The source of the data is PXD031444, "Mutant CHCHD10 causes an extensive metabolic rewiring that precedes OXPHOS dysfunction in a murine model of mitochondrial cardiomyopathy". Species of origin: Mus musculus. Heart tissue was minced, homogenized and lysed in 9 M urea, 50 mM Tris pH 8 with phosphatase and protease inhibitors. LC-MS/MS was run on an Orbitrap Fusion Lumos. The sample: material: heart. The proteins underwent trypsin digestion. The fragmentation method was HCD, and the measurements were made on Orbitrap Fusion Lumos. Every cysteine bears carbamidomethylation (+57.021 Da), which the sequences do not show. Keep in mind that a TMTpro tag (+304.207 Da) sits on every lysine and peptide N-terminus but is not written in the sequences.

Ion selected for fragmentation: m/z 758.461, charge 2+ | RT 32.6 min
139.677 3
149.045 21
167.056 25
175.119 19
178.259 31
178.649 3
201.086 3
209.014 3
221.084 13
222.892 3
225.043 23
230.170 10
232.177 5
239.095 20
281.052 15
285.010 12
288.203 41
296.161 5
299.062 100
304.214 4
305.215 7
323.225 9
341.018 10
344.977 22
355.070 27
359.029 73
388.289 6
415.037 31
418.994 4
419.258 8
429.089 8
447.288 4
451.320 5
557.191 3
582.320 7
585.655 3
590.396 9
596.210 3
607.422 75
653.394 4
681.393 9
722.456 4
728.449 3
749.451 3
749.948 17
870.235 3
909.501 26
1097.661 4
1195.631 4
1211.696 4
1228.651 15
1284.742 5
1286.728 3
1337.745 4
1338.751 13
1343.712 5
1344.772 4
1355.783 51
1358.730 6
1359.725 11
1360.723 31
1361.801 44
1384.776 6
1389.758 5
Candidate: NYVIDKR
Confidence in the match: 0.99
Matched intensity: 20%; Protein: Titin (Ttn, A2ASS6); Protein positions: 25938-25944; Residues the ladder does not order: none
Identified fragments: y2+ at 607.422, b5+ at 909.501, y1+ at 175.119, precursor-NH3++ at 749.948, y2-NH3+ at 590.396, b3+ at 681.393, b1+ at 419.258, b2+ at 582.320, intact tag at 305.215, y6+ at 1097.661, a3+ at 653.394, y3+ at 722.456, precursor-H2O++ at 749.451